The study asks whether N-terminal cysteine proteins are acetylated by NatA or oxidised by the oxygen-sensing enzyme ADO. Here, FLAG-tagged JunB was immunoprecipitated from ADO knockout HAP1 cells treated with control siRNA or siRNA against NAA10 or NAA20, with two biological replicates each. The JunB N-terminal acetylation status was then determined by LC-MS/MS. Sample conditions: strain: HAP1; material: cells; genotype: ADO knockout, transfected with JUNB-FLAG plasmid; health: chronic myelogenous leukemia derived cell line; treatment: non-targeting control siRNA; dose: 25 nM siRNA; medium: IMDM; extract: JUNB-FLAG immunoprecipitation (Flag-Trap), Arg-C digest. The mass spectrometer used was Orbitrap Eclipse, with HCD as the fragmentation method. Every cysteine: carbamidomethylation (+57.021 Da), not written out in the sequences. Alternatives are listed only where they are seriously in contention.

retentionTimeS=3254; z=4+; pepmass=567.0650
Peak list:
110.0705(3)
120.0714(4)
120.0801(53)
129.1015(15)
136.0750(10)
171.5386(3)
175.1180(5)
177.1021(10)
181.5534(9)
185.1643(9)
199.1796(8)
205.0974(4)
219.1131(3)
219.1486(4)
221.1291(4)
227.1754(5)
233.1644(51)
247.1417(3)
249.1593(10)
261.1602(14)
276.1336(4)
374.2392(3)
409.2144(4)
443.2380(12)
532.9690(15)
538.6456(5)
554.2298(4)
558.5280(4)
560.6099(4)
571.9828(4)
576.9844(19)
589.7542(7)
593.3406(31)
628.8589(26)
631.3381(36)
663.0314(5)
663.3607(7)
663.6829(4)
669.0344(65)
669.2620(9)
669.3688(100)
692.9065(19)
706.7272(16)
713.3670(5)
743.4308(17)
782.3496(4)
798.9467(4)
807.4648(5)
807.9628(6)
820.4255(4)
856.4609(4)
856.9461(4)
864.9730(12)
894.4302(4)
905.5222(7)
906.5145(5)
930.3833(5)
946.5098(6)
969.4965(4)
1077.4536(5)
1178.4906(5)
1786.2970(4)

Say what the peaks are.
175.1180 y1+ +R, 593.3406 y10++, 628.8589 y11++ +A, 692.9065 y12++ +K, 743.4308 y13++ +T, 807.4648 y14++ +Q, 538.6456 y14+++, 864.9730 y15++ +D, 576.9844 y15+++, 946.5098 y16++ +Y, 631.3381 y16+++, 669.0344 y17+++ +L, 706.7272 y18+++ +L, 261.1602 b2+ +FL, 798.9467 y14-NH3++, 856.4609 y15-NH3++, 233.1644 a2+, 199.1796 int(LL-CO), 219.1486 int(FV-CO), 227.1754 int(LL), 247.1417 int(FV), 120.0801 imm. F, 136.0750 imm. Y, 669.3688 y17+++ 13C, 807.9628 y14++ 13C

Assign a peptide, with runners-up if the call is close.
FLLYDQTKAPPFVARETLR (confidence 0.99)

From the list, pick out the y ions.
y1, y10, y11, y12, y13, y14, y15, y16, y17 and y18.

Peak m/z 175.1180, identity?
The ion y1+ gives the peak at m/z 175.1180; it corresponds to the last residue (R), charge 1+.